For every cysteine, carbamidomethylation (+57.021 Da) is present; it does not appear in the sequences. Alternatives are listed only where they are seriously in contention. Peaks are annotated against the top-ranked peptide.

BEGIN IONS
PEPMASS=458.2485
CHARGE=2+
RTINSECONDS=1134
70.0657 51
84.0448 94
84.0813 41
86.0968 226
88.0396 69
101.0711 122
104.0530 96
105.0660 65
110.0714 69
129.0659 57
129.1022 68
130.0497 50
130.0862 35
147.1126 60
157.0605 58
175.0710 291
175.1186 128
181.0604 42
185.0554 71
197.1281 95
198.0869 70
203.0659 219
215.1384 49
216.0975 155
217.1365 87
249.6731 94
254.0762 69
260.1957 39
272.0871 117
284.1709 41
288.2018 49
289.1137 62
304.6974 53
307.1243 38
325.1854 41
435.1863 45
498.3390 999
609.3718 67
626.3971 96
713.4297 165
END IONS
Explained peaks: 175.1186 = y(1) +R, 288.2018 = y(2) +L, 498.3390 = y(4) +PL, 249.6731 = y(4)(2+), 626.3971 = y(5) +Q, 713.4297 = y(6) +S, 203.0659 = b(2) +DS, 609.3718 = y(5)-NH3, 185.0554 = b(2)-H2O, 272.0871 = b(3)-H2O, 88.0396 = a(1), 175.0710 = a(2), 198.0869 = SQ-H2O internal, 216.0975 = SQ internal, 70.0657 = P immonium, 84.0448 = Q-NH3 immonium, 86.0968 = L/I immonium, 101.0711 = Q immonium
Top candidate: DSSQPLLR (confidence 99%)
PTMs: none
Elemental formula: C38H66N12O14
Theoretical neutral mass: 914.4821 Da
Error: +0.3 ppm
Bonds covered: 5 of 7
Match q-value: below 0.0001
Species: Nezara viridula
Residues whose order the peaks leave open: D1-S2, P5-L6

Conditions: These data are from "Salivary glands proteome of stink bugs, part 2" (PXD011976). Sample from Nezara viridula. Salivary glands from four mature females dissected, crushed and sonicated in extraction buffer; reduced, alkylated, cleaned up with a 2D Clean-Up Kit, digested in solution with trypsin; LC-MS/MS on Q Exactive Plus, positive ion mode. Recorded for this sample: material: salivary glands; sex and stage: mature female; extract: soluble protein extract, trypsin digest. Proteins were digested with trypsin. Spectra from Q Exactive Plus.